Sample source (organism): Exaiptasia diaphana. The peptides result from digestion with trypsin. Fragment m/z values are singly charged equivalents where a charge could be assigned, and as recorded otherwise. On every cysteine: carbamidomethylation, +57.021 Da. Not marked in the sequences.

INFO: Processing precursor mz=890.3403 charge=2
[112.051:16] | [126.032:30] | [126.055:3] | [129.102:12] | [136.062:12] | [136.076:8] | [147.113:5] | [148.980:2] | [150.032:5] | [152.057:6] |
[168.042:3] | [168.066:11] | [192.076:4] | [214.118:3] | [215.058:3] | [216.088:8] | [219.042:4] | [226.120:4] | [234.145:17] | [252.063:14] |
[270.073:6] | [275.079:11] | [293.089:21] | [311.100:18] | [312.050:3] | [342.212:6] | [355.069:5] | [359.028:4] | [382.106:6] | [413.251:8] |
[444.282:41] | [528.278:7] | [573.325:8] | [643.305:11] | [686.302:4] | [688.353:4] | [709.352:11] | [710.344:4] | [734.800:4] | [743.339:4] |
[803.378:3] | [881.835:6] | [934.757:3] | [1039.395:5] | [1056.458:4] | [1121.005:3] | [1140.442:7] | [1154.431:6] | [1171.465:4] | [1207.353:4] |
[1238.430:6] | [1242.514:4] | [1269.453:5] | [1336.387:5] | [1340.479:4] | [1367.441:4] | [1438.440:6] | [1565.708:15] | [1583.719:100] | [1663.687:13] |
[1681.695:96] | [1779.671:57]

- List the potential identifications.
  VNKADDS[Phospho]S[Phospho]DDEPLSK (confident, 99%)

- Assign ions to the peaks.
  y1-H2O = 129.102 | y1 = 147.113 | b2 = 214.118 | y2 = 234.145 | b3 = 342.212 | b4 = 413.251 | y4 = 444.282 | b5 = 528.278 | y5 = 573.325 | b6 = 643.305 | y6 = 688.353 | y13-H3PO4^2+ = 734.800 | y7 = 803.378 | p-NH3^2+ = 881.835 | y9-H3PO4 = 1039.395 | y10-H3PO4 = 1154.431 | b10 = 1207.353 | b11-H3PO4 = 1238.430 | y11-H3PO4 = 1269.453 | b11 = 1336.387 | y12-H3PO4 = 1340.479 | y11 = 1367.441 | p = 1779.671

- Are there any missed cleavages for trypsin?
  Yes: after K3 (1 in all).

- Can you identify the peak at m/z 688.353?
  m/z 688.353 is y6: the last 6 residues (DEPLSK), charge 1+.

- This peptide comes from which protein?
  DEK-C domain-containing protein (A0A913Y948), residues 344 to 358.